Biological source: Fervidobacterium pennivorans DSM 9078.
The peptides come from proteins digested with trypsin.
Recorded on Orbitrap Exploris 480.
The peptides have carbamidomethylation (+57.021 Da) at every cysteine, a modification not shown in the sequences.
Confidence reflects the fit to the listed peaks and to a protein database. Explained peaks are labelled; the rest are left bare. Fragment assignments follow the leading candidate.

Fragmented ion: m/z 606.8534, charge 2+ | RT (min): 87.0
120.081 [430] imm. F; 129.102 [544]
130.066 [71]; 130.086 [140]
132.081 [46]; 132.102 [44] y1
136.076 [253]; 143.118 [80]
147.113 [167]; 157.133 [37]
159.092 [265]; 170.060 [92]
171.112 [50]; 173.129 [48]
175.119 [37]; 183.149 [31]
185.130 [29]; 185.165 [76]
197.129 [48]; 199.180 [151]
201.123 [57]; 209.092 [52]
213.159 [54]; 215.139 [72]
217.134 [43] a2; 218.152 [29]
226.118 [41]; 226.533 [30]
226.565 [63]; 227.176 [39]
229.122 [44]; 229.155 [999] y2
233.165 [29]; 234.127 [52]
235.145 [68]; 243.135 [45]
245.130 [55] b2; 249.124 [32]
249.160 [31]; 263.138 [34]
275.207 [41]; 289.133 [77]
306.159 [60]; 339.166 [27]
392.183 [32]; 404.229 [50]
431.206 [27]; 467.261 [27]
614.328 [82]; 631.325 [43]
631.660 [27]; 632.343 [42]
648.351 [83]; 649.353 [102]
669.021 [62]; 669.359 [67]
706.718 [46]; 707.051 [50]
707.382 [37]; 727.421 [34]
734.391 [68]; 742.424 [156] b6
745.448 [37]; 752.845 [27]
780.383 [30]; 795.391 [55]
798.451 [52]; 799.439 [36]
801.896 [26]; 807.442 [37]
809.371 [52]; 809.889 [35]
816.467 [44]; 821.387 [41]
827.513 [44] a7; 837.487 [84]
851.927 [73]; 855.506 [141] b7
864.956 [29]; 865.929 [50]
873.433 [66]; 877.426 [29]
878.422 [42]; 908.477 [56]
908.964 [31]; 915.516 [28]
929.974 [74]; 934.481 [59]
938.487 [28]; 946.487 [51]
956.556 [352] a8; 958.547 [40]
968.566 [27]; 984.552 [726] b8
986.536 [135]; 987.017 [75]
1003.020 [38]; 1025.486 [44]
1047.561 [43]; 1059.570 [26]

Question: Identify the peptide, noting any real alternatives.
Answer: {"FPIRVELEPL": "probable"}

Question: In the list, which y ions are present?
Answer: y1 and y2.